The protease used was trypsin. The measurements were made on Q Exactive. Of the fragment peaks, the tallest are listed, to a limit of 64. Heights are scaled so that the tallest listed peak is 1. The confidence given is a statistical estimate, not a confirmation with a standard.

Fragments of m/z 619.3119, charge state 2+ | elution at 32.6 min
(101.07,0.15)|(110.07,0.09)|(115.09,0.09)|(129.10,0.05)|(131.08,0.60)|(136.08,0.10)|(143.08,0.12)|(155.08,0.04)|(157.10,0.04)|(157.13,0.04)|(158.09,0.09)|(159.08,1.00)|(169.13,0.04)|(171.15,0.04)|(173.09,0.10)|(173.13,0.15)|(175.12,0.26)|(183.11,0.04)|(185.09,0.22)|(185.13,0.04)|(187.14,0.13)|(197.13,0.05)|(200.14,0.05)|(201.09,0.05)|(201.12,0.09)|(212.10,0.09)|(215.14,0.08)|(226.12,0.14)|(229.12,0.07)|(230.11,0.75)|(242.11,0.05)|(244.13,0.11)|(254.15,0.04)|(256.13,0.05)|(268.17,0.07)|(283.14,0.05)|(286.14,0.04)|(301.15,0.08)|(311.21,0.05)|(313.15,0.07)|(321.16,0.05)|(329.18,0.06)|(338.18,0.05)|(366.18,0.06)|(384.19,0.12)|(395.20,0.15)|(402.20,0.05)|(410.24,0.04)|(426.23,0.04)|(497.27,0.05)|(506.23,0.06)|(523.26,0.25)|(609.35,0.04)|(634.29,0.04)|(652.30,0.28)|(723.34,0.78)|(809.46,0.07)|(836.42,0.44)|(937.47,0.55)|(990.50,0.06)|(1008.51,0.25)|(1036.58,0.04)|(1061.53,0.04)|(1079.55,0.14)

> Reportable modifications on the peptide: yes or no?
No reportable modification.

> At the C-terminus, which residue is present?
Arginine (R).

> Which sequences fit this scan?
SAAATLAEQGYR (0.99)

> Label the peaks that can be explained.
- 175.12: y1 +R
- 338.18: y2 +Y
- 395.20: y3 +G
- 523.26: y4 +Q
- 652.30: y5 +E
- 723.34: y6 +A
- 836.42: y7 +L
- 937.47: y8 +T
- 1008.51: y9 +A
- 1079.55: y10 +A
- 159.08: b2 +SA
- 230.11: b3 +A
- 301.15: b4 +A
- 402.20: b5 +T
- 158.09: y1-17
- 321.16: y2-17
- 506.23: y4-17
- 634.29: y5-18
- 990.50: y9-18
- 1061.53: y10-18
- 212.10: b3-18
- 283.14: b4-18
- 384.19: b5-18
- 497.27: b6-18
- 131.08: a2
- 115.09: int(AA-28)
- 143.08: int(AA)
- 155.08: int(AT-18)
- 157.13: int(LA-28)
- 173.09: int(AT)
- 185.13: int(LA)
- 187.14: int(TL-28)
- 197.13: int(TL-18)
- 201.09: int(AE)
- 215.14: int(TL)
- 226.12: int(AAT-18)
- 244.13: int(AAT)
- 101.07: Q immonium
- 136.08: Y immonium

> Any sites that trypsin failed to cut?
Zero missed sites.